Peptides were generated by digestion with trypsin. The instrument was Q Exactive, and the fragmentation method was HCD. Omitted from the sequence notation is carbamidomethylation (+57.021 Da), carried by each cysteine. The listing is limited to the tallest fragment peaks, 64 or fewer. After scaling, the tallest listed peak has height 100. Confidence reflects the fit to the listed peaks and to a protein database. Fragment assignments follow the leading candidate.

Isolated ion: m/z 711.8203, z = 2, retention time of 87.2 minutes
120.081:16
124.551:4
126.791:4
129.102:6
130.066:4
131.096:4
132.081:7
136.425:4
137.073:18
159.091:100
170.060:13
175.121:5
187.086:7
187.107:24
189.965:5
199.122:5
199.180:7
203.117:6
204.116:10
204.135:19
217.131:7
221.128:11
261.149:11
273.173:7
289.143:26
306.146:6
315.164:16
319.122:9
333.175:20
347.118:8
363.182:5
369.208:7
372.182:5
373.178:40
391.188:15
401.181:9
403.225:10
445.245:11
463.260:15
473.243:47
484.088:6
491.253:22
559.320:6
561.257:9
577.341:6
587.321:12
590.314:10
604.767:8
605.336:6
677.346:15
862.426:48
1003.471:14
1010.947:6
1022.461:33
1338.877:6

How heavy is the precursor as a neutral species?
First m/z − 1.00728, then × 2: 1421.626 Da.

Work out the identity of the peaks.
y1-H2O at 129.10, imm. W at 159.09, a2 at 187.11, y2 at 204.14, y3-H2O at 315.16, y3 at 333.18, b3 at 401.18, y6 at 590.31, y11++ at 604.77, y7 at 677.35, y9 at 862.43, y10 at 1022.46

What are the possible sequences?
1. DVWCGQSGTVEGK 99%

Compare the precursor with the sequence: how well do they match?
The calculated m/z is 711.8195, so the error is +1.1 ppm.